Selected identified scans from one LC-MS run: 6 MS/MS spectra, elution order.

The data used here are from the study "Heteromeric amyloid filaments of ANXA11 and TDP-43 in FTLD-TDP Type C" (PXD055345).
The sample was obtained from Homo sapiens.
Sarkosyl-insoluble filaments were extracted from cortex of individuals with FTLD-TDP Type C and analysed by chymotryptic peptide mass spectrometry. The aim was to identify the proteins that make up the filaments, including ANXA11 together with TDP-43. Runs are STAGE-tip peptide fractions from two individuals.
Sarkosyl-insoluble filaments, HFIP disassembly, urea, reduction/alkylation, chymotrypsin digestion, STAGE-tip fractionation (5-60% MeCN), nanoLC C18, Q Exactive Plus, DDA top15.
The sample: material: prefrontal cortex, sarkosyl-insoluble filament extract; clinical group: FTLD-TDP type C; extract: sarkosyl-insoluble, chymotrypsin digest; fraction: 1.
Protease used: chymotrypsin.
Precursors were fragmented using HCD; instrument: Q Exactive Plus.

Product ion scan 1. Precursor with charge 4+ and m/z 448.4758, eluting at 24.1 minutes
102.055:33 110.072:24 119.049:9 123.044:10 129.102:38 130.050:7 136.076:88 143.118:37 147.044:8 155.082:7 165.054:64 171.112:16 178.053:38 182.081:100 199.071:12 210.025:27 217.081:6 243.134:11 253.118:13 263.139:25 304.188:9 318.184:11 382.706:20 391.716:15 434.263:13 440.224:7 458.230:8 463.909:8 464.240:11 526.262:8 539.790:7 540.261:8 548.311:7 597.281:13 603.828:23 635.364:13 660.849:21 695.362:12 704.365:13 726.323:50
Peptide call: KKLLEAHEEQNSEAY as its M+2 isotope 99%
Calculated mass: 1787.8690 Da
Share of listed intensity explained: 43%
Backbone bonds with an ion: 6 of 14
Observed mass: 1789.874 Da (M+2 peak)
Annotation: 102.055 (imm. E) | 110.072 (imm. H) | 129.102 (b2²⁺) | 136.076 (imm. Y) | 182.081 (y1) | 253.118 (y2) | 603.828 (b10²⁺) | 660.849 (b11²⁺) | 695.362 (b12-H2O²⁺) | 704.365 (b12²⁺)

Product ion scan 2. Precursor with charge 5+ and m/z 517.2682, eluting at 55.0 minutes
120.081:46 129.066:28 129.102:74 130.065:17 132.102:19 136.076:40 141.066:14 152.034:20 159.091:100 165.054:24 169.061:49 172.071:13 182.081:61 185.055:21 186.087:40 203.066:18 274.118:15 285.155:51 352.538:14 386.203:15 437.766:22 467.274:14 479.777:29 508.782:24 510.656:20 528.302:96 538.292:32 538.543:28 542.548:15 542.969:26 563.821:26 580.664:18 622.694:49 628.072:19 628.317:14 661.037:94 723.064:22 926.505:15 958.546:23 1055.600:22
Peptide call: GQDDWN[Deamidated]GTRPSLKAPPARPVKGAY 85%
Calculated mass: 2581.3037 Da
Share of listed intensity explained: 54%
Backbone bonds with an ion: 8 of 23
Observed mass: 2581.305 Da
Annotation: 129.066 (internal-GA) | 136.076 (imm. Y) | 159.091 (imm. W) | 169.061 (b2-NH3) | 182.081 (y1) | 186.087 (b2) | 352.538 (y10³⁺) | 479.777 (y9²⁺) | 528.302 (y10²⁺) | 563.821 (y11²⁺) | 622.694 (y18³⁺) | 661.037 (y19³⁺) | 723.064 (y20³⁺) | 958.546 (y9) | 1055.600 (y10)

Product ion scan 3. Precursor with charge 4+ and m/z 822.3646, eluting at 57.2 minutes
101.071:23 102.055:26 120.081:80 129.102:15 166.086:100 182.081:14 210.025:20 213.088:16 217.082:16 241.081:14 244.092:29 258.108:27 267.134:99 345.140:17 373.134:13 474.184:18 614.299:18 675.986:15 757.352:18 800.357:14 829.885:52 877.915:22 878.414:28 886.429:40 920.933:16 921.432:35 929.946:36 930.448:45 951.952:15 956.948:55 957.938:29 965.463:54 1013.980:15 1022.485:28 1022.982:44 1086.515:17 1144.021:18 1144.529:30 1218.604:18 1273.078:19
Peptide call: QAANERNVSTRQGMDLSANQDEETDQETF as its M+2 isotope 90%
Calculated mass: 3283.4284 Da
Share of listed intensity explained: 83%
Backbone bonds with an ion: 10 of 28
Observed mass: 3285.429 Da (M+2 peak)
Annotation: 101.071 (a1) | 102.055 (imm. E) | 120.081 (imm. F) | 166.086 (y1) | 217.082 (internal-TD) | 244.092 (internal-NE) | 258.108 (internal-QE) | 267.134 (y2) | 345.140 (internal-TDQ) | 373.134 (internal-QDE) | 474.184 (internal-ETDQ) | 829.885 (b15²⁺) | 877.915 (b16-NH3²⁺) | 878.414 (b16-NH3²⁺+i) | 886.429 (b16²⁺) | 920.933 (b17-H2O²⁺) | 921.432 (b17-NH3²⁺) | 929.946 (b17²⁺) | 930.448 (b17²⁺+i) | 956.948 (b18-NH3²⁺) | 965.463 (b18²⁺) | 1013.980 (b19-NH3²⁺) | 1022.485 (b19²⁺) | 1022.982 (b19²⁺+i) | 1086.515 (b20²⁺) | 1144.021 (b21²⁺) | 1144.529 (b21²⁺+i) | 1273.078 (b23²⁺)

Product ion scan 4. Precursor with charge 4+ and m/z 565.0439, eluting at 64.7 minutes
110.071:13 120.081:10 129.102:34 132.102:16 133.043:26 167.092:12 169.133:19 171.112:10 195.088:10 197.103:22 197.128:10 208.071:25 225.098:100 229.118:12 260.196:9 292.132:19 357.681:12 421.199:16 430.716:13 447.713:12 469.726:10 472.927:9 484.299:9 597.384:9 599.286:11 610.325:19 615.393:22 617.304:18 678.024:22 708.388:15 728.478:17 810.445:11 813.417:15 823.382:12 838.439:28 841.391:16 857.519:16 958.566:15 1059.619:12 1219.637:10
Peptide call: SHPRDFTPVC[Carbamidomethyl]TTELGRAAKL as its M+1 isotope 99%
Calculated mass: 2255.1481 Da
Share of listed intensity explained: 65%
Backbone bonds with an ion: 11 of 19
Observed mass: 2256.146 Da (M+1 peak)
Annotation: 110.071 (imm. H) | 120.081 (imm. F) | 132.102 (y1) | 133.043 (imm. C(cam)) | 169.133 (internal-PV-CO) | 171.112 (internal-LG) | 197.103 (a2) | 197.128 (internal-PV) | 225.098 (b2) | 260.196 (y2) | 421.199 (b7²⁺) | 469.726 (b8²⁺) | 610.325 (y11²⁺) | 615.393 (y6) | 617.304 (internal-PRDFT) | 678.024 (y18³⁺) | 708.388 (y13²⁺) | 728.478 (y7) | 823.382 (b7-H2O) | 841.391 (b7) | 857.519 (y8) | 958.566 (y9) | 1059.619 (y10) | 1219.637 (y11)

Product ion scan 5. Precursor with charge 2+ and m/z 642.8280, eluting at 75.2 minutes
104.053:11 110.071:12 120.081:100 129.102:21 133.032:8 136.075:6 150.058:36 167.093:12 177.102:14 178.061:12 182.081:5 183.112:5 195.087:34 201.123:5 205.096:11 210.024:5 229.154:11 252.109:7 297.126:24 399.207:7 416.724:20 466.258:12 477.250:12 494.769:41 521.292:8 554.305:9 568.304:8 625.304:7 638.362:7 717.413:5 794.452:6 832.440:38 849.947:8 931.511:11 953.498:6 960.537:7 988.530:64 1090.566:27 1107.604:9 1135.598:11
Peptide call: GHGLRPVDVGFM 99%
Calculated mass: 1283.6445 Da
Share of listed intensity explained: 79%
Backbone bonds with an ion: 8 of 11
Observed mass: 1283.641 Da
Annotation: 104.053 (imm. M) | 110.071 (imm. H) | 120.081 (imm. F) | 150.058 (y1) | 167.093 (a2) | 177.102 (internal-GF-CO) | 195.087 (b2) | 205.096 (internal-GF) | 252.109 (b3) | 297.126 (y2) | 416.724 (b8²⁺) | 466.258 (b9²⁺) | 494.769 (b10²⁺) | 521.292 (b5) | 568.304 (b11²⁺) | 717.413 (b7) | 832.440 (b8) | 931.511 (b9) | 960.537 (a10) | 988.530 (b10) | 1090.566 (y10) | 1107.604 (a11) | 1135.598 (b11)

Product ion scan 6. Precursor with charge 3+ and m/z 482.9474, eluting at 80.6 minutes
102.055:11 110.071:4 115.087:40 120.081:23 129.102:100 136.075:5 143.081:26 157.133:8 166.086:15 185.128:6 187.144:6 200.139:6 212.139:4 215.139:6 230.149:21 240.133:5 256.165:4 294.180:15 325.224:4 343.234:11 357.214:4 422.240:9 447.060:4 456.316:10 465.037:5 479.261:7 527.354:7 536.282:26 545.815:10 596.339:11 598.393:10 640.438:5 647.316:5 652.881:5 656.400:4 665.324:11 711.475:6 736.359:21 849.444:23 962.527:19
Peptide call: AAITKILAEGGGAKF 99%
Calculated mass: 1445.8242 Da
Share of listed intensity explained: 74%
Backbone bonds with an ion: 12 of 14
Observed mass: 1445.820 Da
Annotation: 102.055 (imm. E) | 115.087 (a2) | 120.081 (imm. F) | 143.081 (b2) | 157.133 (internal-AI-CO) | 166.086 (y1) | 185.128 (internal-AI) | 187.144 (internal-IT-CO) | 200.139 (internal-AK) | 212.139 (internal-TK-H2O) | 215.139 (internal-IT) | 230.149 (internal-TK) | 240.133 (y5²⁺) | 256.165 (b3) | 294.180 (y2) | 325.224 (internal-ITK-H2O) | 343.234 (internal-ITK) | 357.214 (b4) | 422.240 (y4) | 456.316 (internal-ITKI) | 479.261 (y5) | 536.282 (y6) | 545.815 (y11²⁺) | 596.339 (y12²⁺) | 598.393 (b6) | 647.316 (y7-H2O) | 652.881 (y13²⁺) | 665.324 (y7) | 711.475 (b7) | 736.359 (y8) | 849.444 (y9) | 962.527 (y10)